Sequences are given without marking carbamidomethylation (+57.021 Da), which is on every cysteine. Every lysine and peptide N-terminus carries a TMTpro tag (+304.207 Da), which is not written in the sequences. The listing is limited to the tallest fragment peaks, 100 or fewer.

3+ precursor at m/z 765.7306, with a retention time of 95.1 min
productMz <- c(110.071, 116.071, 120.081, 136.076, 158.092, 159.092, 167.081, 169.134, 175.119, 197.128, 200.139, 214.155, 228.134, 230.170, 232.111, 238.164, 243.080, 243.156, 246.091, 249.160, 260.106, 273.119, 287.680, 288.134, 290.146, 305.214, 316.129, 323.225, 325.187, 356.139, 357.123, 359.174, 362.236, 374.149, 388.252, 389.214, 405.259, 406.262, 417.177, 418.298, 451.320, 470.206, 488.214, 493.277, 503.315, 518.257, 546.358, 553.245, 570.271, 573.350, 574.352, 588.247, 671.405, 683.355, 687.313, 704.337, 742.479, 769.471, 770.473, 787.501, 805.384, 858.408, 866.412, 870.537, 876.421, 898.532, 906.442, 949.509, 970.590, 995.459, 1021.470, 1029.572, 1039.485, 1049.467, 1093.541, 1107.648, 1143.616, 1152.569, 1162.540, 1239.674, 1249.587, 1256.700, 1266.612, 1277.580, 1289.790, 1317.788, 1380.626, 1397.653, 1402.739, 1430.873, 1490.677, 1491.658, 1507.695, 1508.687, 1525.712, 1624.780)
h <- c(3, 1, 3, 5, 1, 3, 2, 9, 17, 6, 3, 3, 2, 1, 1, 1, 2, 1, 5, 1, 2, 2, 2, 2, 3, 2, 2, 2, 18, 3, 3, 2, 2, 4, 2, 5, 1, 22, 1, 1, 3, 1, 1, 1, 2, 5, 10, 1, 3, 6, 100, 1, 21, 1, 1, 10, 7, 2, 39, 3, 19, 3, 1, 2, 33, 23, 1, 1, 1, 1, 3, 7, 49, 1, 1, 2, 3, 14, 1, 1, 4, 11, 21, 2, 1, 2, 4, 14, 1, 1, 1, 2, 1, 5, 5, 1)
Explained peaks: 175.119: y1, 290.146: y2, 389.214: y3, 518.257: y4, 704.337: y5, 805.384: y6, 876.421: y7, 1039.485: y8, 1152.569: y9, 1266.612: y10, 1397.653: y11, 1525.712: y12, 1624.780: y13, 406.262: b1, 503.315: b2, 574.352: b3, 671.405: b4, 770.473: b5, 898.532: b6, 1029.572: b7, 1143.616: b8, 1256.700: b9, 158.092: y1-NH3, 273.119: y2-NH3, 687.313: y5-NH3, 858.408: y7-H2O, 1021.470: y8-H2O, 1249.587: y10-NH3, 1380.626: y11-NH3, 1507.695: y12-H2O, 1508.687: y12-NH3, 1239.674: b9-NH3, 1402.739: b10-NH3, 546.358: a3, 742.479: a5, 870.537: a6, 169.134: int(PV-CO), 197.128: int(PV), 200.139: int(VQ-CO), 228.134: int(VQ), 232.111: int(QM-CO), 246.091: int(MN), 260.106: int(QM), 288.134: int(TW), 316.129: int(WE), 325.187: int(PVQ), 359.174: int(VQM), 374.149: int(QMN), 417.177: int(TWE), 488.214: int(ATWE), 493.277: int(PAPVQ), 570.271: int(PVQMN), 683.355: int(PVQMNL), 136.076: imm(Y), 159.092: imm(W), 305.214: intact tag
First choice: TPAPVQMNLYATWEVDR
Match probability: 0.99
PTMs: only the fixed ones
Molecular formula: C97[13C]7H160N24[15N]2O30S
Calculated monoisotopic mass: 2294.1690 Da
Intensity explained: 88%
Cleavages seen: 16 of 16
Organism: Rattus norvegicus
Residues whose order the peaks leave open: none

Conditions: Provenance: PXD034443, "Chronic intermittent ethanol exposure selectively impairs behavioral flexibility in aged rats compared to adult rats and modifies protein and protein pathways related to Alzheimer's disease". This sample is of Rattus norvegicus origin. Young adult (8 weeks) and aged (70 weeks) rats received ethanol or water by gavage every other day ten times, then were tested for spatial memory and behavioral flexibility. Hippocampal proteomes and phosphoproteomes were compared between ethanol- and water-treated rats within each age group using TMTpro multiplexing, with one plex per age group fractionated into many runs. Experimental condition: material: hippocampus; time: young adult (8 weeks old at start); tmt mix: ethanol gavage and water gavage rats; fraction: 4. The protein sample was treated with trypsin for digestion. MS used: Q Exactive HF.